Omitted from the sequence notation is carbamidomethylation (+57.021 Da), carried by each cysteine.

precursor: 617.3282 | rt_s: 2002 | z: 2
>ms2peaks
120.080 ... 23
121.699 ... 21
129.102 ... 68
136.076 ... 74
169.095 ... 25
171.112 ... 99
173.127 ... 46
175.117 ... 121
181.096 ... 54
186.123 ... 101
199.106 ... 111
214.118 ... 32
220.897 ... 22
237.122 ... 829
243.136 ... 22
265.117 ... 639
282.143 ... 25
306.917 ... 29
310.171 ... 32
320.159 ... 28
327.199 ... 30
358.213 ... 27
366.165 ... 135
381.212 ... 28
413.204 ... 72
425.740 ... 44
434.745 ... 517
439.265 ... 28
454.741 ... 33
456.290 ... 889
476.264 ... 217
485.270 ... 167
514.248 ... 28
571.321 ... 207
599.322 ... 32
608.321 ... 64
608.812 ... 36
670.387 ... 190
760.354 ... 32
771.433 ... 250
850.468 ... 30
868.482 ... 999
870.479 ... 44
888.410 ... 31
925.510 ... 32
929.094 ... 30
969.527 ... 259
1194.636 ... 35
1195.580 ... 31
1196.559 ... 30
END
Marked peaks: 175.117 [y1 +R], 456.290 [y4 +PAL], 571.321 [y5 +D], 670.387 [y6 +V], 771.433 [y7 +T], 868.482 [y8 +P], 434.745 [y8++], 969.527 [y9 +T], 485.270 [y9++], 265.117 [b2 +TY], 366.165 [b3 +T], 439.265 [y4-NH3], 850.468 [y8-H2O], 425.740 [y8-H2O++], 476.264 [y9-H2O++], 760.354 [b7-H2O], 237.122 [a2], 608.321 [precursor-H2O++], 608.812 [precursor-NH3++], 169.095 [internal-PA], 171.112 [internal-TP-CO], 181.096 [internal-TP-H2O], 199.106 [internal-TP], 136.076 [Imm-Y]
Interpretation: TYTPTVDPALR
Confidence: confident, 99%
Modified residues: none; Calculated mass: 1232.6401 Da; Mass error: +1.4 ppm; Matched intensity: 87%; Backbone bonds with an ion: 7 of 10; Taxon: Caenorhabditis elegans; Observed mass: 1232.642 Da; Order not shown by the fragments: T1-Y2, P8-L10

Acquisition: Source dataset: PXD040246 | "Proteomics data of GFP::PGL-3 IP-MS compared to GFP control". Organism: Caenorhabditis elegans. Sample details: material: embryos; treatment: heat stress (26 °C); extract: GFP-Trap immunoprecipitation. enzyme=trypsin. The spectra come from Orbitrap Exploris 480, and fragmentation was by HCD.